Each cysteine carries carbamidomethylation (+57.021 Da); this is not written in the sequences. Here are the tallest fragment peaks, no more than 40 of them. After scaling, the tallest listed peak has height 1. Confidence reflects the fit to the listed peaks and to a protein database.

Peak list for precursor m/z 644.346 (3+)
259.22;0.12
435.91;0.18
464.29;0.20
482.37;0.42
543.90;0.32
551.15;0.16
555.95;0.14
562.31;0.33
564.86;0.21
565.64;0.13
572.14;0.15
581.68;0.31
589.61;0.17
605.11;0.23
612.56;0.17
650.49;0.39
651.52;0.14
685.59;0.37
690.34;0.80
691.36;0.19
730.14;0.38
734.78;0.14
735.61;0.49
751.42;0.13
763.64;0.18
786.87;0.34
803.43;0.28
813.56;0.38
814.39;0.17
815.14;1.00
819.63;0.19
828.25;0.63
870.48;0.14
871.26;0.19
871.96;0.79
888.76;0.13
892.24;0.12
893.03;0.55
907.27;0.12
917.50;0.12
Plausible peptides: {"RVLLPAYGGSNIKVGEEE": "99%"}
PTMs: none
Calculated mass: 1930.0160 Da
Intensity explained: 48%
Protein match: 10 kDa heat shock protein, mitochondrial (hsp10, O59804)
Location: 72-89
Species: Schizosaccharomyces pombe
Observed mass: 1930.016 Da
Termini: one end was not made by the enzyme
Peak assignments: y5 562.31, y6 +K 690.34, y7 +I 803.43, y8 +N 917.50, b4 482.37, b6 +PA 650.49, b7 +Y 813.56, b8 +G 870.48, b8^2 435.91, b11^2 +GSN 564.86, b13^2 +IK 685.59, b15^2 +VG 763.64, b16^2 +E 828.25, y2-H2O 259.22, b11-H2O^2 555.95, b12-H2O^2 612.56, b9^2 or b4-H2O 464.29, b6 M+1 651.52, y6 M+1 691.36, b7 M+1 814.39

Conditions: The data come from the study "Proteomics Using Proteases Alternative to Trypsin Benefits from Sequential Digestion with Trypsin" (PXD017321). Sample source (organism): Schizosaccharomyces pombe OY26. The sample: strain: oy26; material: whole cell lysate; extract: in-gel digest with GluC. The enzyme used for digestion was Glu-C. The fragmentation method was CID, and the measurements were made on LTQ Orbitrap Elite. Fragment masses are of low resolution, good to about 0.5 m/z.